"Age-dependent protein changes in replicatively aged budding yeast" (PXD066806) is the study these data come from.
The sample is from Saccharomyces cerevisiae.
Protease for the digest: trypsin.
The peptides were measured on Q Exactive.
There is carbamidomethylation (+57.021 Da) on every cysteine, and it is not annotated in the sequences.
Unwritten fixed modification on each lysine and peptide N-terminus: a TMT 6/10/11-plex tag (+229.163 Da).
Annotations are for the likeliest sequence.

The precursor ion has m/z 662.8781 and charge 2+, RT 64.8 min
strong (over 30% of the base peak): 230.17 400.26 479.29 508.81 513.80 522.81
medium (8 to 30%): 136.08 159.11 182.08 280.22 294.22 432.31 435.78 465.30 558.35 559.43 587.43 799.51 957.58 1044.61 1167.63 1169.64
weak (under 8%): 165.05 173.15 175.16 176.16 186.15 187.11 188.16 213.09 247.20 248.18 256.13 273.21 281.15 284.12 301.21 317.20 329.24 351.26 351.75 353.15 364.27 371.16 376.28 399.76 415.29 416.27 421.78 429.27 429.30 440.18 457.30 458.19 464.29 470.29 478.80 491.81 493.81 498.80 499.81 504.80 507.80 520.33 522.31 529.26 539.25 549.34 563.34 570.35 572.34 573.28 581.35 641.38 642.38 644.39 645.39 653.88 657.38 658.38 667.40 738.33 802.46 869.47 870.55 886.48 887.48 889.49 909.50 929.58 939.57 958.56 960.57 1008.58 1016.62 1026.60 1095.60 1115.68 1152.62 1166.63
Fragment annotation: -
Sequence: unassigned